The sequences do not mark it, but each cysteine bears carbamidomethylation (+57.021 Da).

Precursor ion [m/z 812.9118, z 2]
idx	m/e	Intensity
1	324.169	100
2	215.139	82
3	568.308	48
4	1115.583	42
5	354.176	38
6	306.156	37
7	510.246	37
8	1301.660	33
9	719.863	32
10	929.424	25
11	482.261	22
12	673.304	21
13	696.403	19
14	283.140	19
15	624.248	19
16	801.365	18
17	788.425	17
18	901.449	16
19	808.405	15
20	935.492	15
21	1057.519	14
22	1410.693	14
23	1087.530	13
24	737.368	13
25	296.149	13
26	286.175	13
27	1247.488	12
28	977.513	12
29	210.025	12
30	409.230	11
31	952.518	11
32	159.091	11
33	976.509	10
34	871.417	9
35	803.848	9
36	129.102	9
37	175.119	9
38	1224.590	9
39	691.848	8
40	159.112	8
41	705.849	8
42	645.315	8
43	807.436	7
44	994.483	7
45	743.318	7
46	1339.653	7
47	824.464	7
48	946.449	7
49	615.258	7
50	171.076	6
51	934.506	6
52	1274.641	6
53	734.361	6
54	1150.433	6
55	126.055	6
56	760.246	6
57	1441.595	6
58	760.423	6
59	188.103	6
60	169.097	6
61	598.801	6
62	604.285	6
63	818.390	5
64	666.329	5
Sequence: SVHWYQQKPGQAPV
Certainty: 99%
Modified residues: none; Precursor mass error: -4.1 ppm; From protein: Immunoglobulin lambda variable 3-21 (IGLV3-21, P80748); Residues: 50-63; Taxon: Homo sapiens; Neutral mass: 1623.809 Da
Identified fragments:
159.091  Imm-W
159.112  a2+
169.097  b2-H2O+
215.139  y2+
283.140  internal PGQ
286.175  y3+
306.156  b3-H2O+
324.169  b3+
354.176  internal PGQA
510.246  b4+
568.308  y6+
645.315  a5+
673.304  b5+
696.403  y7+
705.849  b12++
719.863  y12++
801.365  b6+
807.436  y8-NH3+
824.464  y8+
929.424  b7+
935.492  y9-NH3+
952.518  y9+
1057.519  b8+
1115.583  y10+
1301.660  y11+
1339.653  b11+
1410.693  b12+

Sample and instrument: Source species: Homo sapiens. The fragmentation method was HCD.